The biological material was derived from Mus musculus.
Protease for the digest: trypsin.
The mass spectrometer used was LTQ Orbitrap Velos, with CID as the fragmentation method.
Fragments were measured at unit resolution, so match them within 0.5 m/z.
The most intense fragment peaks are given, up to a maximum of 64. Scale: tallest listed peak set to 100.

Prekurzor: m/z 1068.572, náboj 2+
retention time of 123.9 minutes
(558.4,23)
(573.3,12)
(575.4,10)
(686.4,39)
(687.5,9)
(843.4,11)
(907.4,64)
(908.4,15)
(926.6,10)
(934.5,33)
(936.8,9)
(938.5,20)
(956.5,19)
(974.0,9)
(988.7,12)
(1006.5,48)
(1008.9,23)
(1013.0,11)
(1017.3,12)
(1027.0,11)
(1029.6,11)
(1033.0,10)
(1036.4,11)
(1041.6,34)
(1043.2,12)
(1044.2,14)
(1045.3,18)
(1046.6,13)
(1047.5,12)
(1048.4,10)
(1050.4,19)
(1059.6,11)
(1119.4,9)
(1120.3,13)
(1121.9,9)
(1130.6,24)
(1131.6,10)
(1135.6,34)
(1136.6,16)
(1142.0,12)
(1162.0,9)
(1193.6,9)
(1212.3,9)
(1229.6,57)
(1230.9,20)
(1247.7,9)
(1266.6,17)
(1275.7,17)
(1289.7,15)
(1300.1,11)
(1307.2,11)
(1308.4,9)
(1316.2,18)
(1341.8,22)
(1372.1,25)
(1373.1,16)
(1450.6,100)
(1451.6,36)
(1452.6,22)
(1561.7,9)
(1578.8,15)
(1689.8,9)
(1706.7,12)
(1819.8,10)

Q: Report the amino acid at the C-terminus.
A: Arginine, written R.

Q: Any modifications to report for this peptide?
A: Yes. To report: a TMT 6/10/11-plex tag on the N-terminus and N-ethylmaleimide on C14.

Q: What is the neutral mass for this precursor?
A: First m/z − 1.00728, then × 2: 2135.129 Da.

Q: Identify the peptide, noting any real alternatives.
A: [TMT6plex]-SLQQPSFLVPYMLC[Nethylmaleimide]R (99%)

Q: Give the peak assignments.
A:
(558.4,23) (b3+)
(573.3,12) (?)
(575.4,10) (?)
(686.4,39) (b4+)
(687.5,9) (b4+ isotope)
(843.4,11) (?)
(907.4,64) (y6+)
(908.4,15) (y6+ isotope)
(926.6,10) (?)
(934.5,33) (?)
(936.8,9) (?)
(938.5,20) (?)
(956.5,19) (?)
(974.0,9) (?)
(988.7,12) (?)
(1006.5,48) (y7+)
(1008.9,23) (?)
(1013.0,11) (?)
(1017.3,12) (?)
(1027.0,11) (?)
(1029.6,11) (?)
(1033.0,10) (?)
(1036.4,11) (?)
(1041.6,34) (?)
(1043.2,12) (?)
(1044.2,14) (?)
(1045.3,18) (?)
(1046.6,13) (?)
(1047.5,12) (?)
(1048.4,10) (?)
(1050.4,19) (?)
(1059.6,11) (precursor-H2O++)
(1119.4,9) (y8+)
(1120.3,13) (?)
(1121.9,9) (?)
(1130.6,24) (b8+)
(1131.6,10) (b8+ isotope)
(1135.6,34) (?)
(1136.6,16) (?)
(1142.0,12) (?)
(1162.0,9) (?)
(1193.6,9) (?)
(1212.3,9) (?)
(1229.6,57) (b9+)
(1230.9,20) (?)
(1247.7,9) (?)
(1266.6,17) (y9+)
(1275.7,17) (?)
(1289.7,15) (?)
(1300.1,11) (?)
(1307.2,11) (?)
(1308.4,9) (?)
(1316.2,18) (?)
(1341.8,22) (?)
(1372.1,25) (?)
(1373.1,16) (?)
(1450.6,100) (y11+)
(1451.6,36) (y11+ isotope)
(1452.6,22) (?)
(1561.7,9) (?)
(1578.8,15) (y12+)
(1689.8,9) (y13-NH3+)
(1706.7,12) (?)
(1819.8,10) (y14+)

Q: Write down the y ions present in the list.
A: y6, y7, y8, y9, y11, y12 and y14.

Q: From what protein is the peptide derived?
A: Ubiquitin conjugation factor E4 B (Ube4b, Q9ES00), residues 352 to 366 (not unique: other genes encoding it, 2).

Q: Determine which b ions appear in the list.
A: b3, b4, b8 and b9.

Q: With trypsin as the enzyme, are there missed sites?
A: There are none.